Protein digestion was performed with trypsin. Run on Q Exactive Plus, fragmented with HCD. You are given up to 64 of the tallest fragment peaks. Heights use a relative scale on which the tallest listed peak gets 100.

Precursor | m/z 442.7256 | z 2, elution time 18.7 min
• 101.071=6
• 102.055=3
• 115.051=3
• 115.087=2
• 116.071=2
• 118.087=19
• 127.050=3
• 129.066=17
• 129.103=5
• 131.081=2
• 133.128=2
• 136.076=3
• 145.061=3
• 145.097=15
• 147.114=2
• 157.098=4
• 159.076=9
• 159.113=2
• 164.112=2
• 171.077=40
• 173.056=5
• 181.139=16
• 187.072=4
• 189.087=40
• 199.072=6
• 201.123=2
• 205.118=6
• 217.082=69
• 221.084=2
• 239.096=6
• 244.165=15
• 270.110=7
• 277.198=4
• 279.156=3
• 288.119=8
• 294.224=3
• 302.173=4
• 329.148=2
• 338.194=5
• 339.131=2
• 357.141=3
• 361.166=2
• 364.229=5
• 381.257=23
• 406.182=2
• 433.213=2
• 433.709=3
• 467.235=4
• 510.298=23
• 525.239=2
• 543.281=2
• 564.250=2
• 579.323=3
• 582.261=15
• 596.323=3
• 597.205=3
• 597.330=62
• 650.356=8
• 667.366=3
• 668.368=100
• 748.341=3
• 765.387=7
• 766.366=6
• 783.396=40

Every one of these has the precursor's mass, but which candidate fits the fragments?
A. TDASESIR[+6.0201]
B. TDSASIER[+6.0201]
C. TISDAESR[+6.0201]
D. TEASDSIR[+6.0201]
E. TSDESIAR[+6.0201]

A fits best. In terms of matched b and y ions, the counts are 9 for A, 5 for B, 3 for C, 4 for D and 3 for E.

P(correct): 99%
Interpreted peaks: {"102.055": "E immonium", "131.081": "int AS-CO", "159.076": "int AS", "164.112": "y1-NH3", "181.139": "y1", "187.072": "int DA", "189.087": "a2", "199.072": "b2-H2O", "201.123": "int SI", "217.082": "b2", "270.110": "b3-H2O", "277.198": "y2-NH3", "288.119": "b3", "294.224": "y2", "357.141": "b4-H2O", "364.229": "y3-NH3", "381.257": "y3", "510.298": "y4", "579.323": "y5-H2O", "597.330": "y5", "650.356": "y6-H2O", "668.368": "y6", "765.387": "y7-H2O", "766.366": "y7-NH3", "783.396": "y7"}